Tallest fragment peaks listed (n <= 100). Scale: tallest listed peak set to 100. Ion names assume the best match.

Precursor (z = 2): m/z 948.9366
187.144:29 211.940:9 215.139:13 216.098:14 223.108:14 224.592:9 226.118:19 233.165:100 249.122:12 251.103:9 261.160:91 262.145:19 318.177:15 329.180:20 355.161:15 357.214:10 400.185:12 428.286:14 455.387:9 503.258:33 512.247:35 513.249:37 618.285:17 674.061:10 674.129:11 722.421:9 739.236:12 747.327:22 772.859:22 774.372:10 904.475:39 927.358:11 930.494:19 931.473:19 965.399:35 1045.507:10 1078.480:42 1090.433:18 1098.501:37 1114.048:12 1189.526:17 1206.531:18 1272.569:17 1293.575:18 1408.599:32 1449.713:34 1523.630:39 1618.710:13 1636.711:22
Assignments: 318.177 -> y3 +GNK, 503.258 -> y5 +GQ, 618.285 -> y6 +D, 747.327 -> y7 +E, 965.399 -> y8 +W[Dioxidation], 1078.480 -> y9 +I, 1206.531 -> y10 +Q, 1293.575 -> y11 +S, 1408.599 -> y12 +D, 1523.630 -> y13 +D, 261.160 -> b2 +IF, 1636.711 -> b14, 1618.710 -> b14-18, 233.165 -> a2, 216.098 -> SQ internal, 329.180 -> SQI internal
Suggested sequence: IFIDDSQIW[Dioxidation]EDGQGNK (0.90)
Modifications: dioxidation on W9; Chemical formula: C82H121N21O31; Calculated mass: 1895.8537 Da; Explained intensity: 48%; Organism: Saccharomyces cerevisiae; Observed mass: 1895.859 Da; Order not shown by the fragments: I1-F2, G12-Q13, N15-K16

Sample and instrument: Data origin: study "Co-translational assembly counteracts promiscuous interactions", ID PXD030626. organism=Saccharomyces cerevisiae. Conditions of this sample: material: affinity pull-down eluate. Proteolysis was carried out with trypsin. Instrument for these spectra: Orbitrap Fusion Lumos. Peaks come from MaxQuant's processed lists, in which most multiply charged fragments are given as 1+.